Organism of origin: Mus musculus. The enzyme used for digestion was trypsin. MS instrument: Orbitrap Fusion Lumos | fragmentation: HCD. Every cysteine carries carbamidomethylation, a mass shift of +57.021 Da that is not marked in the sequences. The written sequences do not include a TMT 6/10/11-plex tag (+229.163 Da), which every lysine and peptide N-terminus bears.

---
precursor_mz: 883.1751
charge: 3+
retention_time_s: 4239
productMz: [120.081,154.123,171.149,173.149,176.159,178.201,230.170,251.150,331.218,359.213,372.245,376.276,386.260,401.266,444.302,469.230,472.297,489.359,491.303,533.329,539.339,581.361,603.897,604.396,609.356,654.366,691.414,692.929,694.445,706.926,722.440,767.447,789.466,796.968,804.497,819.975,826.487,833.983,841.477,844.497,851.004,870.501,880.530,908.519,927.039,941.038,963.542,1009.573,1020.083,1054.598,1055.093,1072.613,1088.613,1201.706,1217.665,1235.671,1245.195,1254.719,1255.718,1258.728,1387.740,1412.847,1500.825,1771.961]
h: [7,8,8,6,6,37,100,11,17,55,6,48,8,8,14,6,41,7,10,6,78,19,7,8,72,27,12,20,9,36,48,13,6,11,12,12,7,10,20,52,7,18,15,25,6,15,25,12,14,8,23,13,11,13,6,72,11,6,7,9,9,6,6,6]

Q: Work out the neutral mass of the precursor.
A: 2646.503 Da, calculated as (m/z − 1.00728) × 3.

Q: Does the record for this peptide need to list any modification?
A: None to report.

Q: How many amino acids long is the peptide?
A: Residue count: 15.

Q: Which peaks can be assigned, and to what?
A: 376.276 y1, 539.339 y2, 654.366 y3, 767.447 y4, 880.530 y5, 1009.573 y6, 1235.671 y8, 796.968 y9^2, 870.501 y10^2, 963.542 y11^2, 1020.083 y12^2, 1088.613 y13^2, 359.213 b1, 472.297 b2, 609.356 b3, 722.440 b4, 908.519 b5, 1412.847 b7, 706.926 b7^2, 819.975 b9^2, 941.038 b11^2, 1055.093 b13^2, 1217.665 y8-H2O, 331.218 a1, 444.302 a2, 581.361 a3, 694.445 a4, 251.150 int(IH), 469.230 int(PEEL), 691.414 int(WFK), 804.497 int(LWFK), 120.081 imm(F), 230.170 tag ion

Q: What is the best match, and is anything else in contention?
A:
* EIHLWFKPEELIDYK 99%

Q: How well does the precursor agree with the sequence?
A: +0.2 ppm, based on a calculated m/z of 883.1749.

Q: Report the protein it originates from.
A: Nucleoside diphosphate kinase B (Nme2, Q01768), residues 129 to 143; it is shared, with other genes numbering 1.

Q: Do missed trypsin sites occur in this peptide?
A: No, none.

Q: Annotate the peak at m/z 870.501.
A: What appears at m/z 870.501 is y10^2, namely the last 10 residues (FKPEELIDYK), charge 2+.